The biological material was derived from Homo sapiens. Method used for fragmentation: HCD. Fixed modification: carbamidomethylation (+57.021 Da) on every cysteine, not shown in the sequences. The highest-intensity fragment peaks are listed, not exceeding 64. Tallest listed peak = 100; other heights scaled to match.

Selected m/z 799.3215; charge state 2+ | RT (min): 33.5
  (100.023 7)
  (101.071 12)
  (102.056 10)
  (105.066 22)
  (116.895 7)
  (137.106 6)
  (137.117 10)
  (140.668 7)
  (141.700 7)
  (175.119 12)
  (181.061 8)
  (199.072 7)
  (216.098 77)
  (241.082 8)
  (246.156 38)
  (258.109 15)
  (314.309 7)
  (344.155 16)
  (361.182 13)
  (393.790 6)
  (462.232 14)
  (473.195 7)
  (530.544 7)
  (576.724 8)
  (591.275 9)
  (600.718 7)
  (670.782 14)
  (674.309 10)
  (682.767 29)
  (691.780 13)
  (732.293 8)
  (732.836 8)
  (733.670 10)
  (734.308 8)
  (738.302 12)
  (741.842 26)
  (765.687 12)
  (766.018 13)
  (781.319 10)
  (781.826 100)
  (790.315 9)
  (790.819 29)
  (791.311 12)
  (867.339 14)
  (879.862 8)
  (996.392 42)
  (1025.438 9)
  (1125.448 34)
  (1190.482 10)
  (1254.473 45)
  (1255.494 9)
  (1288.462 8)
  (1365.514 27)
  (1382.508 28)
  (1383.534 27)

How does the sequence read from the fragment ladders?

From precursor m/z 799.3215 and charge 2+, the neutral mass comes to 1596.628 Da.

Reading from the C-terminal end, the y series starts at water plus a proton (19.018):
y1 175.119: +156.101 = R
y2 246.156: +71.037 = A
y3 361.182: +115.026 = D
y4 462.232: +101.050 = T
y5 591.275: +129.043 = E
y6 738.302: +147.027 = M(+15.99)
y7 867.339: +129.037 = E
y8 996.392: +129.053 = E
y9 1125.448: +129.056 = E
y10 1254.473: +129.025 = E
Taking the last y ion from MH+ leaves 343.16 = a stretch that the mass alone does not identify

The b ladder begins at 1.007 (a proton) and is read from the N-terminus:
b2 216.098: +215.091 = possibly N + T, or Q + S (order not shown)
b3 344.155: +128.057 = Q
b4 473.195: +129.040 = E

So far the sequence reads [215.091 Da]QEEEEM(+15.99)ETDAR, with masses in place of the unread parts.

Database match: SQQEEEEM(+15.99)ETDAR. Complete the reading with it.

215.091 Da is SQ, whose residues add up to 215.091.
The whole peptide comes to 1596.621 Da, against 1596.628 measured.

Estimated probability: 99%
What each peak is:
imm. Q: 101.071
imm. E: 102.056
y(1): 175.119
b(2)-NH3: 199.072
b(2): 216.098
y(2): 246.156
internal QE: 258.109
b(3): 344.155
y(3): 361.182
y(4): 462.232
b(4): 473.195
y(5): 591.275
y(6)-CH4SO: 674.309
y(11)-H2O^2: 682.767
y(11)^2: 691.780
y(6): 738.302
precursor-H2O^2: 790.315
precursor-NH3^2: 790.819
y(7): 867.339
y(8): 996.392
y(9): 1125.448
y(10)-CH4SO: 1190.482
y(10): 1254.473
y(11)-NH3: 1365.514